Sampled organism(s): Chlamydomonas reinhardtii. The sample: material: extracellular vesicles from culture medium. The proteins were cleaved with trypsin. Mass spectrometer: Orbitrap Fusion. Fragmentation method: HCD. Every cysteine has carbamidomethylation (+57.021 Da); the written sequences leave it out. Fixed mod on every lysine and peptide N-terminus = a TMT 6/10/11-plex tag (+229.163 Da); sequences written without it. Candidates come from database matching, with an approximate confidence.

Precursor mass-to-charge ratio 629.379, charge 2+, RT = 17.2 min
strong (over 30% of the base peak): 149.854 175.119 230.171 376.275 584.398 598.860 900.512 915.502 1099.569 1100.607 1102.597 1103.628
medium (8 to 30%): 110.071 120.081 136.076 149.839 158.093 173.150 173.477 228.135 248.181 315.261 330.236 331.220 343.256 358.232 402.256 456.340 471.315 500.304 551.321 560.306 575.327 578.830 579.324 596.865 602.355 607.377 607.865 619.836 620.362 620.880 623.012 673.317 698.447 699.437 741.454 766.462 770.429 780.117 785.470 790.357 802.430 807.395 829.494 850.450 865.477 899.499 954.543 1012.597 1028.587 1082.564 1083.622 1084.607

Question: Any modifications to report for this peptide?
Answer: Negative.

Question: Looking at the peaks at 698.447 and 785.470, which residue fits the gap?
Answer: The residue mass of serine (S) is 87.032, which matches the gap of 87.023.

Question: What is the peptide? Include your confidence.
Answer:
  ILQNSNLAR 0.99

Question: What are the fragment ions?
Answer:
230.171 whole tag
175.119 y1
584.398 b3
915.502 y8
620.362 prec-18^2
560.306 y5
343.256 b1
899.499 b6
315.261 a1
1083.622 b8
1012.597 b7
456.340 b2
785.470 b5
802.430 y7
698.447 b4
158.093 y1-17

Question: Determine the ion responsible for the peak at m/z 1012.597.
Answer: The identity of the m/z 1012.597 peak is b7: the first 7 residues (ILQNSNL), charge 1+.